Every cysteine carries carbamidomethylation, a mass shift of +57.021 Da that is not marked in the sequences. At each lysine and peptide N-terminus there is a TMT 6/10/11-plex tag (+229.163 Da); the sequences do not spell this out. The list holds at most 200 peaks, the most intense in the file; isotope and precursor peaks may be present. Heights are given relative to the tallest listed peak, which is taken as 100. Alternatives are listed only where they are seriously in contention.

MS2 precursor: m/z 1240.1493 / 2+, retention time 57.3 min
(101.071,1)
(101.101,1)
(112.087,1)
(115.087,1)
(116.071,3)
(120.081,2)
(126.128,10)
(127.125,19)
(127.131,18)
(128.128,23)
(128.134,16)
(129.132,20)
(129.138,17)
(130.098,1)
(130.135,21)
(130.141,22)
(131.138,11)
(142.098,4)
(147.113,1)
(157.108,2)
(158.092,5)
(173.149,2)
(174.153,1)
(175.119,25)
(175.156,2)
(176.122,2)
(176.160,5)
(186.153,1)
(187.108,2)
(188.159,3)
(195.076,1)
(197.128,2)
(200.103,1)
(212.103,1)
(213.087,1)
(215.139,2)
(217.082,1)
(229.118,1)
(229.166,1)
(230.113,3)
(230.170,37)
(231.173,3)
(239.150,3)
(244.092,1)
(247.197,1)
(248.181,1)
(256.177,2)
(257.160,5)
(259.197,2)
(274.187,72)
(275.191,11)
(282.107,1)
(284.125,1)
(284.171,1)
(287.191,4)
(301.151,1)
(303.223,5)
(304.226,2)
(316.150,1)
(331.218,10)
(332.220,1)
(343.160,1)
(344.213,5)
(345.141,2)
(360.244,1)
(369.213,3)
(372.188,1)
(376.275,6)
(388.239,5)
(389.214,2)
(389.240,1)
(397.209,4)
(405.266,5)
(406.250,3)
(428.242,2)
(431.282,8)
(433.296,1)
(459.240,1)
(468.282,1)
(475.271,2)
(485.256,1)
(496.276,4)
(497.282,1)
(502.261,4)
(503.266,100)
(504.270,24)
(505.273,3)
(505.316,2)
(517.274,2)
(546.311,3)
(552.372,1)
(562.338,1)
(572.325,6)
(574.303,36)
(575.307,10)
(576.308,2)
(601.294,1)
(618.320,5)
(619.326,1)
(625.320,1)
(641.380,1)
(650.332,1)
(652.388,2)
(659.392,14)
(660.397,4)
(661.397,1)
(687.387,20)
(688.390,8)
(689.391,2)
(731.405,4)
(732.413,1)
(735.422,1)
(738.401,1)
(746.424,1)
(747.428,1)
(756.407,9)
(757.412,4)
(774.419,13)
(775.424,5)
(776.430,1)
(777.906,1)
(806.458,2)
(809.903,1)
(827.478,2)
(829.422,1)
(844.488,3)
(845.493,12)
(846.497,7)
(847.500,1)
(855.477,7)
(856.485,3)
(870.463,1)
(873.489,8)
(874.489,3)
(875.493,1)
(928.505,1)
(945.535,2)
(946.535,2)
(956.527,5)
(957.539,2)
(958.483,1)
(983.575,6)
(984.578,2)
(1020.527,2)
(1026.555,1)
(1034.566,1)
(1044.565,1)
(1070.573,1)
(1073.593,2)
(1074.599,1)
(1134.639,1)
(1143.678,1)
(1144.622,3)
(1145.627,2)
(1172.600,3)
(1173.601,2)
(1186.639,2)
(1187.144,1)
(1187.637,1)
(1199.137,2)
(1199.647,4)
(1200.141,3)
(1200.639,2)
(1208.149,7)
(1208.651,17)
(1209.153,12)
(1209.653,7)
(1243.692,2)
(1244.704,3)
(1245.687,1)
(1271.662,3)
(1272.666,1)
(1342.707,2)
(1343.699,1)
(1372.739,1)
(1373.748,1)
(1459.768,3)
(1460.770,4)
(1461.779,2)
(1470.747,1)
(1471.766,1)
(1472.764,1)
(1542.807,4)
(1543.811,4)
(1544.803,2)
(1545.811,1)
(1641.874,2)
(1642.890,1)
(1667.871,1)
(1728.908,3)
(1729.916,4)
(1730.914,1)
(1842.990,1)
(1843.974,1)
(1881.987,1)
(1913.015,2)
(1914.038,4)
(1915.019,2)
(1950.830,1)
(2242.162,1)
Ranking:
* TGDAISVM[+15.9949]SEVAQTLLTQDVR (99%)
Molecular formula: C101[13C]4H180N27[15N]O38S; Precursor mass error: +0.1 ppm; Matched intensity: 84%; Species: Mus musculus; Residues the ladder does not order: none
What each peak is:
immonium Q 101.07
immonium R-NH3 112.09
reporter ion 126.13
reporter ion 127.13
reporter ion 127.13
reporter ion 128.13
reporter ion 128.13
reporter ion 129.13
reporter ion 129.14
reporter ion 130.14
reporter ion 130.14
reporter ion 131.14
y1-H2O 157.11
y1-NH3 158.09
y1 175.12
y1 iso1 176.12
int(SV) 187.11
int(TL-H2O) 197.13
int(AQ) 200.10
int(QT-H2O) 212.10
int(TL) 215.14
int(SE) 217.08
int(EV) 229.12
int(QT) 230.11
intact tag 230.17
intact tag iso1 231.17
int(QD) 244.09
y2-H2O 256.18
y2-NH3 257.16
y2 274.19
y2 iso1 275.19
int(AQT) 301.15
a1 303.22
a1 iso1 304.23
int(SEV) 316.15
b1 331.22
b1 iso1 332.22
int(QDV) 343.16
int(TQD) 345.14
a2 360.24
y3-NH3 372.19
b2 388.24
y3 389.21
b2 iso1 389.24
a3 475.27
b3-H2O 485.26
b3 503.27
b3 iso1 504.27
b3 iso2 505.27
y4 517.27
a4 546.31
b4 574.30
b4 iso1 575.31
b4 iso2 576.31
y5-NH3 601.29
y5 618.32
y5 iso1 619.33
a5 659.39
a5 iso1 660.40
a5 iso2 661.40
b5 687.39
b5 iso1 688.39
b5 iso2 689.39
y6 731.41
y6 iso1 732.41
a6 746.42
a6 iso1 747.43
b6-H2O 756.41
b6-H2O iso1 757.41
b6 774.42
b6 iso1 775.42
b6 iso2 776.43
y7 844.49
a7 845.49
a7 iso1 846.50
a7 iso2 847.50
b7-H2O 855.48
b7-H2O iso1 856.49
b7 873.49
b7 iso1 874.49
b7 iso2 875.49
y8-NH3 928.51
y8 945.54
y8 iso1 946.54
b8-CH4SO 956.53
b8-CH4SO iso1 957.54
b8 1020.53
y9 1073.59
y9 iso1 1074.60
y10 1144.62
y10 iso1 1145.63
b10-CH4SO 1172.60
b10-CH4SO iso1 1173.60
precursor-CH4SO^2 1208.15
precursor-CH4SO^2 iso1 1208.65
precursor-CH4SO^2 iso2 1209.15
precursor-CH4SO^2 iso3 1209.65
y11 1243.69
y11 iso1 1244.70
b11-CH4SO 1271.66
b11-CH4SO iso1 1272.67
b12-CH4SO 1342.71
b12-CH4SO iso1 1343.70
y12 1372.74
y12 iso1 1373.75
y13 1459.77
y13 iso1 1460.77
y13 iso2 1461.78
y14-CH4SO 1542.81
y14-CH4SO iso1 1543.81
y14-CH4SO iso2 1544.80
y14-CH4SO iso3 1545.81
y15-CH4SO 1641.87
y15-CH4SO iso1 1642.89
y16-CH4SO 1728.91
y16-CH4SO iso1 1729.92
y16-CH4SO iso2 1730.91

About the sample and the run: Organism(s): Mus musculus. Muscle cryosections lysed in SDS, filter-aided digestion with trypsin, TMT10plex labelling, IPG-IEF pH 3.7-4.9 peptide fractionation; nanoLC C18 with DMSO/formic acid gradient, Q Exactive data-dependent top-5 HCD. Conditions of this sample: strain: C57BL/6 background; material: tibialis anterior muscle; health: mixed: healthy and Duchenne muscular dystrophy models; time: 16 weeks of age; multiplexed genotypes: wild type, mdx, mdx52 (3 mice each); fraction: IEF fraction 12. Enzyme: trypsin. Fragmentation was carried out by HCD, with Q Exactive as the instrument.